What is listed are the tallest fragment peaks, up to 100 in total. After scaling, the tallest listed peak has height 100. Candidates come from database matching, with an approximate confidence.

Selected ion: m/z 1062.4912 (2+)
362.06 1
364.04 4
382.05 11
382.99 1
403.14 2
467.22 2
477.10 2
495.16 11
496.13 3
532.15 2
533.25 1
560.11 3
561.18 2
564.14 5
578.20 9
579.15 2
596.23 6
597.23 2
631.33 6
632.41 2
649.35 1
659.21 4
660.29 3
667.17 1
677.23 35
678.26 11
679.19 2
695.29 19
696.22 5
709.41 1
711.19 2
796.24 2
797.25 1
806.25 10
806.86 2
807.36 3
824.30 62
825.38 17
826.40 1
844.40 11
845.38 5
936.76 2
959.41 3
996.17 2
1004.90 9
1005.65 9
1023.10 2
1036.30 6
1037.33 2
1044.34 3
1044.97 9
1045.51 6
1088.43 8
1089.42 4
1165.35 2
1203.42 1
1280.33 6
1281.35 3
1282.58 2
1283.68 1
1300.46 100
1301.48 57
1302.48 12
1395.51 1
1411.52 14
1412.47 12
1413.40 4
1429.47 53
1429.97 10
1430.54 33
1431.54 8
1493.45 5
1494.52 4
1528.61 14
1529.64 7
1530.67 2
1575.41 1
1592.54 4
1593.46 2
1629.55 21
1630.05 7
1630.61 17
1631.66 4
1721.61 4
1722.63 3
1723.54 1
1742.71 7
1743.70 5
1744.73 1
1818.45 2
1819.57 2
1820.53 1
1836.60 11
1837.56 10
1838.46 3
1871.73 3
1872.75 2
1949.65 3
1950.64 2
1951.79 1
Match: DHEITVEPDEDNVVEDIR - secure, 99%
PTMs: none
Formula: C88H138N24O37
Matched intensity: 77%
Cleavages seen: 15 of 17
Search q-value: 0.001
Protein's organism: Halobacterium salinarum
Precursor neutral mass: 2122.968 Da
Annotated peaks: 403.14 y3; 532.15 y4; 631.33 y5; 844.40 y7; 959.41 y8; 1088.43 y9; 1300.46 y11; 1429.47 y12; 1528.61 y13; 1629.55 y14; 1742.71 y15; 1871.73 y16; 1004.90 y17 2+; 382.05 b3; 495.16 b4; 596.23 b5; 695.29 b6; 824.30 b7; 1036.30 b9; 1280.33 b11; 1493.45 b13; 1592.54 b14; 1721.61 b15; 1836.60 b16; 1949.65 b17; 1411.52 y12-H2O; 364.04 b3-H2O; 477.10 b4-H2O; 578.20 b5-H2O; 677.23 b6-H2O; 806.25 b7-H2O; 382.99 b3 iso1; 496.13 b4 iso1; 533.25 y4 iso1; 597.23 b5 iso1; 632.41 y5 iso1; 678.26 b6-H2O iso1; 696.22 b6 iso1; 825.38 b7 iso1; 845.38 y7 iso1; 1037.33 b9 iso1; 1089.42 y9 iso1; 1281.35 b11 iso1; 1301.48 y11 iso1; 1412.47 y12-H2O iso1; 1494.52 b13 iso1; 1529.64 y13 iso1; 1593.46 b14 iso1; 1722.63 b15 iso1; 1743.70 y15 iso1; 1837.56 b16 iso1; 1872.75 y16 iso1; 1950.64 b17 iso1

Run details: The study covers Halobacterium salinarum and Homo sapiens. Experimental condition: strain: NRC-1; material: gas vesicle-depleted cell lysate; medium: complex Halobacterium medium with trace metals (CM+). The sample was digested using trypsin. The measurements used LTQ Orbitrap as the mass spectrometer and CID for fragmentation. Fragment masses are of low resolution, good to about 0.5 m/z.